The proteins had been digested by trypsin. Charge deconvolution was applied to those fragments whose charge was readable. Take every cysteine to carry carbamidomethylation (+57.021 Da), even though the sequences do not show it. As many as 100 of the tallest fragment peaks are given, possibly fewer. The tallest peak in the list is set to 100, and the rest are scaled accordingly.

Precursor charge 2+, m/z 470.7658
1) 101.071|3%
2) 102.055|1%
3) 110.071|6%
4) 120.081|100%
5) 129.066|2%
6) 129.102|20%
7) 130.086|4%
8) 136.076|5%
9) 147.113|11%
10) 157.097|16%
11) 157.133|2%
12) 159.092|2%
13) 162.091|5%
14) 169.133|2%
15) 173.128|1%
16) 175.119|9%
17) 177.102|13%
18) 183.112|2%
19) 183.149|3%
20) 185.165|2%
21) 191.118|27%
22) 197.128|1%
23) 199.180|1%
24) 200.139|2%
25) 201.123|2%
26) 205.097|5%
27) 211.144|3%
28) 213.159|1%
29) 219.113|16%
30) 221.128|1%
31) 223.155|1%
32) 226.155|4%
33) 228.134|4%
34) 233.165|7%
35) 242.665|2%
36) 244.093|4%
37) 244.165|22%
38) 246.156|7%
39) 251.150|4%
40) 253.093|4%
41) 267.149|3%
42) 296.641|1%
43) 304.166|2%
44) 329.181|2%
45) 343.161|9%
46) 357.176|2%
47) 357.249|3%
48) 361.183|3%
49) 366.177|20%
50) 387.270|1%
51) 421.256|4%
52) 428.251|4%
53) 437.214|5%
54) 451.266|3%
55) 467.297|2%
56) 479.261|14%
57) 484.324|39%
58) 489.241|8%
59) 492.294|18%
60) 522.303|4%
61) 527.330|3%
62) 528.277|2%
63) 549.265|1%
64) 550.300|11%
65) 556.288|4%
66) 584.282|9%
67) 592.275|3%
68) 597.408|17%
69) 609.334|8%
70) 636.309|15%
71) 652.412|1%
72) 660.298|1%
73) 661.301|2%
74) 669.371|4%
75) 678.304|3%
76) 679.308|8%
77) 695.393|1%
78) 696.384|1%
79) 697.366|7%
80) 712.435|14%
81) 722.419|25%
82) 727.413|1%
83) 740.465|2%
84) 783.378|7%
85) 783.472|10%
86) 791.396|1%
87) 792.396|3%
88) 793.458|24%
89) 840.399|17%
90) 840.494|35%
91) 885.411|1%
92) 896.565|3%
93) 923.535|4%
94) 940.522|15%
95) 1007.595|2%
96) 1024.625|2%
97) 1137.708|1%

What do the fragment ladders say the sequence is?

For precursor m/z 470.7658 and charge 2+: neutral mass 939.517 Da.

y ions in order from the C-terminus, measured from water plus a proton (19.018):
y1 147.113: +128.095 = K
y2 244.165: +97.052 = P
y3 357.249: +113.084 = L/I
y5 609.334: +252.085 = tentatively D + H, order unknown
y6 722.419: +113.085 = L/I
y7 793.458: +71.039 = A
From the final y ion to the whole peptide (MH+): 147.07 = F

The b series is read from the N-terminus and starts from a proton (1.007):
b2 219.113: +218.106 = tentatively A + F, order unknown
b(n) 584.282: +365.169 = residues not identified by this step
b(n) 697.366: +113.084 = L/I
Difference between MH+ less water and the last b ion: 225.15 = tentatively K + P, order unknown

Putting the steps together: FAL<gap 252.085>LPK. This is not a full sequence. Mass does not tell L from I, so L stands for either.

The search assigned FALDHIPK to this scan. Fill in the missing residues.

DH weighs 252.086, for the gap of 252.085.
The whole peptide comes to 939.518 Da, against 939.517 measured.

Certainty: 0.99
Fragment assignments:
110.071 → immonium H
120.081 → immonium F
129.102 → y1-H2O
130.086 → y1-NH3
147.113 → y1
191.118 → a2
219.113 → b2
226.155 → y2-H2O
244.165 → y2
357.249 → y3
366.177 → int. LDH
437.214 → int. ALDH
479.261 → int. LDHI
556.288 → a5
584.282 → b5
609.334 → y5
669.371 → a6
697.366 → b6
722.419 → y6
793.458 → y7
940.522 → precursor